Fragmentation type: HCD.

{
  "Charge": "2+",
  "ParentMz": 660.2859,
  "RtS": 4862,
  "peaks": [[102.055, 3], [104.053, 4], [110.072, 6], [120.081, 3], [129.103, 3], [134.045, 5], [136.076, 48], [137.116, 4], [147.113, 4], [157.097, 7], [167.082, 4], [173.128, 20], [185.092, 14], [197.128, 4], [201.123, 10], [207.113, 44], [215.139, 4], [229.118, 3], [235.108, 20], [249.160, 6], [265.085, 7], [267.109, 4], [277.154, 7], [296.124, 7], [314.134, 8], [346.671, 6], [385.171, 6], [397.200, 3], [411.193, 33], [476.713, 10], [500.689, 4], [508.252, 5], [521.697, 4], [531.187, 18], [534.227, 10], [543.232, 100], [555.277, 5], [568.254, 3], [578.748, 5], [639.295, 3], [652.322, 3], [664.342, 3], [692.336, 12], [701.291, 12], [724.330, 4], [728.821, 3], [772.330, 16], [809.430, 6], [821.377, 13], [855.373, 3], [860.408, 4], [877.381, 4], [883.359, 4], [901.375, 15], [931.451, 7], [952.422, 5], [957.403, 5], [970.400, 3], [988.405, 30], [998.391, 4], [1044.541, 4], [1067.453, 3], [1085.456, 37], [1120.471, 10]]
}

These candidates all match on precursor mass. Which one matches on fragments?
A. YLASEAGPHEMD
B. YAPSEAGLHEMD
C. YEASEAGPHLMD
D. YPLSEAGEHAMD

B.

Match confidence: 0.99
Peak annotations: 102.055 immonium E | 104.053 immonium M | 110.072 immonium H | 134.045 y1+ | 136.076 immonium Y | 157.097 int. PS-CO | 167.082 int. PS-H2O | 185.092 int. PS | 207.113 a2+ | 235.108 b2+ | 265.085 y2+ | 267.109 int. HE | 296.124 int. PSE-H2O | 314.134 int. PSE | 385.171 int. APSE | 531.187 y4+ | 534.227 y10-H2O++ | 543.232 y10++ | 555.277 int. PSEAGL | 578.748 y11++ | 701.291 y6+ | 772.330 y7+ | 883.359 y8-H2O+ | 901.375 y8+ | 970.400 y9-H2O+ | 988.405 y9+ | 1067.453 y10-H2O+ | 1085.456 y10+